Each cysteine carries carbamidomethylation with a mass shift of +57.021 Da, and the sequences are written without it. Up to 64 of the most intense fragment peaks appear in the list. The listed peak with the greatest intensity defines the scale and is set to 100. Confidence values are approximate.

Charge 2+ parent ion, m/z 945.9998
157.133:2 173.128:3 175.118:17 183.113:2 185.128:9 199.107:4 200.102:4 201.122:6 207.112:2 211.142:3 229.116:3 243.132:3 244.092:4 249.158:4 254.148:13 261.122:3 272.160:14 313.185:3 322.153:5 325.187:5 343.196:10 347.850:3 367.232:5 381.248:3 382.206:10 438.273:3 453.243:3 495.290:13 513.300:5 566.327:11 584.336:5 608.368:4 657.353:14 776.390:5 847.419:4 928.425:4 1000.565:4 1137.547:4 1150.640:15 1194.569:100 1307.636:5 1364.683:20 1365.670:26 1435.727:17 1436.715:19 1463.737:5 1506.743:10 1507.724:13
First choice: LASLAAGLPYSASGQTIDR
Reliability: 0.99
Not ruled out: none
Modified residues: none
Elemental formula: C82H135N23O28
Theoretical neutral mass: 1889.9847 Da
Bond coverage: 10 of 18
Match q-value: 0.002
Precursor neutral mass: 1889.985 Da
Order not shown by the fragments: L1-A2, P9-S11, S13-D18
Peaks accounted for: 157.133 [a2]; 173.128 [internal SL-CO]; 175.118 [y1]; 183.113 [internal SL-H2O]; 185.128 [b2]; 200.102 [internal AAG]; 201.122 [internal SL]; 211.142 [internal LP]; 229.116 [internal ID]; 254.148 [b3-H2O]; 261.122 [internal PY]; 272.160 [b3]; 313.185 [internal LAAG]; 325.187 [internal QTI-H2O]; 343.196 [internal QTI]; 367.232 [b4-H2O]; 438.273 [b5-H2O]; 566.327 [b7-H2O]; 584.336 [b7]; 776.390 [y7]; 847.419 [y8]; 1194.569 [y11]; 1307.636 [y12]; 1364.683 [y13]; 1435.727 [y14]; 1506.743 [y15]

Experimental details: Proteolysis was carried out with trypsin. Acquisition was done on Q Exactive.